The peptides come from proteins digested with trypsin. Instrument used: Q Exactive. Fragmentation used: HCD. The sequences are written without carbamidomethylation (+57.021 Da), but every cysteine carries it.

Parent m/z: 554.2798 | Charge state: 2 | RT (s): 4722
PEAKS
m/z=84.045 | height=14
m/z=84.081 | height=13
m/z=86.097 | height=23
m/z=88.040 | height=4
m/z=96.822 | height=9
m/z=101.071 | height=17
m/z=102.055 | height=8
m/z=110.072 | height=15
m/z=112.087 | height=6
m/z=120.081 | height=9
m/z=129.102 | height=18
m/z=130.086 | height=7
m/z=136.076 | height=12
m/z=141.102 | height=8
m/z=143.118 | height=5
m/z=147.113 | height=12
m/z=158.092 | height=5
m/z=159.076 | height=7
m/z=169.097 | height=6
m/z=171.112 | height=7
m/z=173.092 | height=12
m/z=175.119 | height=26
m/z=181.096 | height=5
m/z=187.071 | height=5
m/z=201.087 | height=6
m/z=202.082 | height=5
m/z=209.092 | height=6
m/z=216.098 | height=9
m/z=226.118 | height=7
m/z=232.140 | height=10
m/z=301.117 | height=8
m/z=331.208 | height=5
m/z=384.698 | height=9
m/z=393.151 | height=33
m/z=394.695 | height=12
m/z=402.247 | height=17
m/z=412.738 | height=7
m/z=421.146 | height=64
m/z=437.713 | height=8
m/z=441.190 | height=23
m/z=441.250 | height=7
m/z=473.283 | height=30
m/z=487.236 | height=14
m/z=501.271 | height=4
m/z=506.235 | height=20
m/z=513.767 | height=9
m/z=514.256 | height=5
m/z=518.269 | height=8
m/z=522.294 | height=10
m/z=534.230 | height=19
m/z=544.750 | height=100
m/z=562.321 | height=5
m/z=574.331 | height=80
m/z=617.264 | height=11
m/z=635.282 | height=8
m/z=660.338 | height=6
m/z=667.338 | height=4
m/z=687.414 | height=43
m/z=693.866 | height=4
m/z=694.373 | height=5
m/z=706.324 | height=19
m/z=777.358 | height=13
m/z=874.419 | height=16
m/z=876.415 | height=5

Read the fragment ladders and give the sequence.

The neutral mass of the precursor (m/z 554.2798, 2+) is 1106.545 Da.

y ladder, read from the C-terminal end, beginning with water plus a proton (19.018):
y1 175.119: +156.101 = R
y2 232.140: +57.021 = G
y3 331.208: +99.068 = V
y4 402.247: +71.039 = A
y5 473.283: +71.036 = A
y6 574.331: +101.048 = T
y7 687.414: +113.083 = L/I
Between the last y ion and the whole peptide (MH+): 420.14 = an unread stretch

b ladder from the N-terminus, baseline proton = 1.007:
b 421.146: +420.139 = an unread stretch
b 534.230: +113.084 = L/I
b 635.282: +101.052 = T
b 777.358: +142.076 = possibly A + A
b 876.415: +99.057 = V
Whole peptide (MH+, less water) minus the last b ion: 213.13 = tentatively G + R, or N + V, order unknown

Putting the steps together: [420.139]LTAAVGR. This is not a full sequence. Leu and Ile weigh the same, so both are written L.

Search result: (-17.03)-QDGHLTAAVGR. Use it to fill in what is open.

420.139 Da is (-17.03)-QDGH, whose residues add up to 420.139.
Calculated mass 1106.547 Da; observed 1106.545 Da.

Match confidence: 0.99
Marked peaks: 84.045 a1, 86.097 immonium L/I, 88.040 immonium D, 101.071 immonium Q, 110.072 immonium H, 112.087 immonium R-NH3, 143.118 int AV-CO, 158.092 y1-NH3, 171.112 int AV, 173.092 int TA, 175.119 y1, 232.140 y2, 331.208 y3, 393.151 a4, 402.247 y4, 412.738 y8²⁺, 421.146 b4, 441.250 y9²⁺, 473.283 y5, 506.235 a5, 534.230 b5, 574.331 y6, 617.264 b6-H2O, 635.282 b6, 687.414 y7, 777.358 b8, 876.415 b9